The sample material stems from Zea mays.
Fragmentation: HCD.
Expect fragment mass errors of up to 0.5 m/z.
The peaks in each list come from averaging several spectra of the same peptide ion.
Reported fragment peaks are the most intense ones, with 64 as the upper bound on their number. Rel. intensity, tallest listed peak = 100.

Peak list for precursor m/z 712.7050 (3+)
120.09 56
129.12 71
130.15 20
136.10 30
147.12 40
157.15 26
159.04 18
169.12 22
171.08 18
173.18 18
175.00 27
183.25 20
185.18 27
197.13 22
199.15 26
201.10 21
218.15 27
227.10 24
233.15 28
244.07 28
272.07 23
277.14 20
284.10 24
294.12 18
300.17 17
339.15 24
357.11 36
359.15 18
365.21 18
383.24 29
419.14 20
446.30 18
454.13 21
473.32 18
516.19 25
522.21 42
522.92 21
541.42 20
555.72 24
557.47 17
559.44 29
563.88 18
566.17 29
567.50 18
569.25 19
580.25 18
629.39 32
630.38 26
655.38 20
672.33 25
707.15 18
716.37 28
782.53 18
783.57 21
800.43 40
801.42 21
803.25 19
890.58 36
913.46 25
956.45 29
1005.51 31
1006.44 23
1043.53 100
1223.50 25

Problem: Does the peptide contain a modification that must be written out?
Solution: Yes. On the peptide: oxidation on M10.

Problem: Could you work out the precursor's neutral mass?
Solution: From (m/z − 1.00728) × 3 we get 2135.093 Da.

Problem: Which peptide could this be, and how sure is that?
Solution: DRFPLSSSDM(ox)AIQLDLIAK - very high

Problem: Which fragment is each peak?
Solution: 129.12 y1-H2O, 120.09 imm. F, 800.43 y7, 147.12 y1, 890.58 b8, 629.39 b5, 1005.51 b9, 559.44 y5, 716.37 b6, 244.07 a2, 218.15 y2, 913.46 y8, 1223.50 b11, 516.19 b4, 672.33 y6, 272.07 b2, 1006.44 b9 iso1, 801.42 y7 iso1, 655.38 y6-NH3, 419.14 b3, 782.53 y7-H2O, 557.47 y10-H2O++

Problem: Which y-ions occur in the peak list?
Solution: y1, y2, y5, y6, y7 and y8.

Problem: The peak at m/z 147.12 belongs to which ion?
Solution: The peak at m/z 147.12 is the ion y1, which here means the last residue (K), charge 1+.